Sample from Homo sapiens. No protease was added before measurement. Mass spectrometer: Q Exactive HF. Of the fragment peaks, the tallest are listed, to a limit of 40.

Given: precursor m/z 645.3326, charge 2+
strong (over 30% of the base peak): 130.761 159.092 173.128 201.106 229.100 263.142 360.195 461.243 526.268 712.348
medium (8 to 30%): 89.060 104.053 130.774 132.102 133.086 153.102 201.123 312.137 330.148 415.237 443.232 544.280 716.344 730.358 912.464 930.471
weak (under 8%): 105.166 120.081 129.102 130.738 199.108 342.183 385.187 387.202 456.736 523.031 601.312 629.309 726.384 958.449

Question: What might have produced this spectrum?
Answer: TVWPTMITPML
Confidence: 99%
Close rivals: none found

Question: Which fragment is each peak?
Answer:
104.053,imm M
132.102,y1
159.092,imm W
173.128,a2
199.108,int. PT
201.106,int. PM-CO
201.123,b2
229.100,int. PM
263.142,y2
312.137,int. PTM-H2O
330.148,int. PTM
342.183,y3-H2O
360.195,y3
385.187,int. WPT
387.202,b3
443.232,y4-H2O
461.243,y4
544.280,int. PTMIT
716.344,b6
912.464,b8-H2O
930.471,b8